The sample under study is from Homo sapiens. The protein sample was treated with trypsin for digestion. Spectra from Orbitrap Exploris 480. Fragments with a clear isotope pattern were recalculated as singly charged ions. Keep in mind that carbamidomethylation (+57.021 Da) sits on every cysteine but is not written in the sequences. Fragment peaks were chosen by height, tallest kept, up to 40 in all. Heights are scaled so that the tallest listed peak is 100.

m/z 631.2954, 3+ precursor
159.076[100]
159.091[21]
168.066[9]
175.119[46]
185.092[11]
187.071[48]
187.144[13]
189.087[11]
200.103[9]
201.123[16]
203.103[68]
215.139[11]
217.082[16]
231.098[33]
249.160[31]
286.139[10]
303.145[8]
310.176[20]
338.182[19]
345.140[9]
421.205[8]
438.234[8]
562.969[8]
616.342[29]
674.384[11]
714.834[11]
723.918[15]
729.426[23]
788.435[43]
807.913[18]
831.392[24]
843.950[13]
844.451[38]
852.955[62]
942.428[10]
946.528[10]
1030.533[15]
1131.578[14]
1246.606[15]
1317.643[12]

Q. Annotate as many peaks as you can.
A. 616.342 (y5), 729.426 (y6), 844.451 (y7), 1030.533 (y8), 1131.578 (y9), 1246.606 (y10), 1317.643 (y11), 831.392 (y14 2+), 231.098 (b2), 203.103 (a2), 345.140 (int. SEQ), 159.091 (immonium W)

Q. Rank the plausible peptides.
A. {"TESEQADTWDLSERPK": "99%"}

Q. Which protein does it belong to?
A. Nibrin (NBN, O60934), residues 367 to 382.

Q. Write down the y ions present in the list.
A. y5, y6, y7, y8, y9, y10, y11 and y14.

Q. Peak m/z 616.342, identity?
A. It is y5 at m/z 616.342: the last 5 residues (SERPK), charge 1+.

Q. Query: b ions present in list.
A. b2.